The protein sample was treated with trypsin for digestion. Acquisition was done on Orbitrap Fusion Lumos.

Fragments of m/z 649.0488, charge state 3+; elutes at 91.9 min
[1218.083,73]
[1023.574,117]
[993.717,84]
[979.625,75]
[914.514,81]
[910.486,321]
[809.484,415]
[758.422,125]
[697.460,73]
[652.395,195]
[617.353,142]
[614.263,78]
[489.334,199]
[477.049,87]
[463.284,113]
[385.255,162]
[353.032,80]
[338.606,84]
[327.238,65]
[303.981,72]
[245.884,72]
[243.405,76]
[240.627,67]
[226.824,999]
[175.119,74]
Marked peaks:
175.119 → y1
385.255 → y3
809.484 → y7
489.334 → b2
652.395 → b3
910.486 → b5
1023.574 → b6
Proposed peptides: {"(tmtpro)-AIYEEIIPVLDLPR": "99%"}
Chemical formula: C85[13C]7H150N18[15N]2O25
Precursor error: -0.6 ppm
Explained intensity: 38%
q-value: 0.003
Order taken from the database: A1-I2, P8-D11, L12-P13